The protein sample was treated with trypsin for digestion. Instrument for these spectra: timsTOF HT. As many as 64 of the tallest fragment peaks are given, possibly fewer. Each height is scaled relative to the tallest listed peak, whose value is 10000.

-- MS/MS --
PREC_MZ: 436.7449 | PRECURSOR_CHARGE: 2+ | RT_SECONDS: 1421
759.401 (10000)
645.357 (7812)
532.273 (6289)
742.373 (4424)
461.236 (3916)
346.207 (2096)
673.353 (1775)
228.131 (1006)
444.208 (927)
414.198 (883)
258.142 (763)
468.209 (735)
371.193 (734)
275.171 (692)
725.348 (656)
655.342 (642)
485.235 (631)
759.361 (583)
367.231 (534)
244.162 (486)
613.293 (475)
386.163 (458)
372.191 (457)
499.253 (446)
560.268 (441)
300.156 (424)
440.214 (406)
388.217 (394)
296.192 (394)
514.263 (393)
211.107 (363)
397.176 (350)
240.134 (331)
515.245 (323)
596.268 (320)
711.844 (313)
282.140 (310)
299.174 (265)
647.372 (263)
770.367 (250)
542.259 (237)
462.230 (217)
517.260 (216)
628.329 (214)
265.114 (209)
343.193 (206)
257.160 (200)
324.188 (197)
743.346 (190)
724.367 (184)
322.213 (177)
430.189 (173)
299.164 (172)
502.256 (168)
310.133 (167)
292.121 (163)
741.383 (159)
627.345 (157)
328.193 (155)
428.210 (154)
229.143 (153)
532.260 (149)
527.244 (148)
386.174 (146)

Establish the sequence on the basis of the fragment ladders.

In neutral form, the 2+ precursor at m/z 436.7449 has a mass of 871.475 Da.

The y ions, taken from the C-terminus, build up from water plus a proton (19.018):
y2 275.171: +256.153 = possibly K + Q (order not shown)
y3 346.207: +71.036 = A
y4 461.236: +115.029 = D
y5 532.273: +71.037 = A
y6 645.357: +113.084 = L/I
y7 759.401: +114.044 = N
Whole peptide (MH+) minus the last y ion: 113.08 = L/I

These steps get as far as LNLADA[256.153 Da], leaving the gaps open. Each L may be isoleucine.

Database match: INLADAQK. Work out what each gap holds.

Gap 256.153 -> QK (256.154)
The peptide's calculated mass is 871.476 Da.

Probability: 0.99
Peaks accounted for: b2-NH3 211.107, b2 228.131, y2-H2O 257.160, y2-NH3 258.142, y2 275.171, internal NLA 299.174, internal LAD 300.156, y3 346.207, internal LADA 371.193, internal NLAD 414.198, y4-NH3 444.208, y4 461.236, y5-H2O 514.263, y5-NH3 515.245, y5 532.273, y6-H2O 627.345, y6-NH3 628.329, y6 645.357, y7-H2O 741.383, y7-NH3 742.373, y7 759.401